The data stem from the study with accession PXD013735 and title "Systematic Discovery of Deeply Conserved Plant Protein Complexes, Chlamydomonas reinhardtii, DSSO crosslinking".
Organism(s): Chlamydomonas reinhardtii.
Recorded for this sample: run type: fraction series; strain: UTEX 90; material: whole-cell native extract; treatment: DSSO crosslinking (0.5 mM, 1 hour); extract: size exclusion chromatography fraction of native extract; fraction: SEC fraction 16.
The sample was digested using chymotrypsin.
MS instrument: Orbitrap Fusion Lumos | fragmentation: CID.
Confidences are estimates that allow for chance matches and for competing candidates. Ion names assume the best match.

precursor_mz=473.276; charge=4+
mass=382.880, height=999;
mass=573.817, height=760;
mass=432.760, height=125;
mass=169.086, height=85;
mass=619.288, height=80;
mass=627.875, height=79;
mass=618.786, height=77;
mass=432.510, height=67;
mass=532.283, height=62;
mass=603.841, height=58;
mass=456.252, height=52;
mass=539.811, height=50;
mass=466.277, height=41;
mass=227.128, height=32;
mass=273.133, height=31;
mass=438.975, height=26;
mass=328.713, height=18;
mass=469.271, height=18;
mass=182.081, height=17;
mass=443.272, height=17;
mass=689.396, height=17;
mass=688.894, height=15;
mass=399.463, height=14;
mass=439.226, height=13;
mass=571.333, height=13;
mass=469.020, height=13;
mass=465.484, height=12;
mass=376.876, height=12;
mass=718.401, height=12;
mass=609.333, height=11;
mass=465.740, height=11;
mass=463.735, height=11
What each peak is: y1 +Y at 182.08, y8²⁺ at 466.28, y9²⁺ +F at 539.81, y10²⁺ +Q at 603.84, y12²⁺ +GL at 688.89, b4 at 443.27, b6 +AG at 571.33, y6-NH3 at 718.40, p-NH3⁴⁺ at 469.02, p-NH3⁴⁺ 13C at 469.27, y12²⁺ 13C at 689.40
Possible identities:
1. RSAKAGLQFPVGRIARY, strong, 90%
Molecular formula: C85H140N28O21; Intensity explained: 10%; Measured neutral mass: 1889.075 Da; Order taken from the database: R1-K4, P10-R16